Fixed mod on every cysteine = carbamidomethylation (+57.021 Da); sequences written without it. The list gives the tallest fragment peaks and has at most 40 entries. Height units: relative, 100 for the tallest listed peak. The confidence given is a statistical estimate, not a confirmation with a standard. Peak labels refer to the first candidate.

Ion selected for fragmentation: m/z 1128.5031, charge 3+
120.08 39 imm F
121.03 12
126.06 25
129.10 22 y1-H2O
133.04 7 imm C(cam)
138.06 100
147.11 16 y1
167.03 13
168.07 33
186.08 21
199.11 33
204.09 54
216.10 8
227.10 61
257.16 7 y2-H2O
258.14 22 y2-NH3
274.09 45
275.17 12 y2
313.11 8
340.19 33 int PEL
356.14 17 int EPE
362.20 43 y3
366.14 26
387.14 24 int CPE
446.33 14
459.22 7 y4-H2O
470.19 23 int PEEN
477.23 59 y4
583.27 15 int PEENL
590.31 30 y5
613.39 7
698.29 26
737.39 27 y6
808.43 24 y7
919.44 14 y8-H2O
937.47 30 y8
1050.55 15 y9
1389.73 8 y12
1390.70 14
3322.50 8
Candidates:
#1 GFTDADNTWEPEENLDCPELIEAFLN[Deamidated]SQK - good, 90%
Modified residues: deamidation on N26
Formula: C147H215N35O55S
Calculated monoisotopic mass: 3382.4823 Da
Share of listed intensity explained: 49%
Backbone bonds with an ion: 10 of 28
Organism: Homo sapiens
Observed mass: 3382.487 Da

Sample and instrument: The sample was obtained from Homo sapiens. Sample conditions: strain: primary human umbilical vein endothelial cells (HUVEC); material: cells; extract: nuclear protein fraction; treatment: untreated control; method: Q Exactive, data-dependent label-free. The proteins underwent trypsin digestion. Peptides were fragmented with HCD.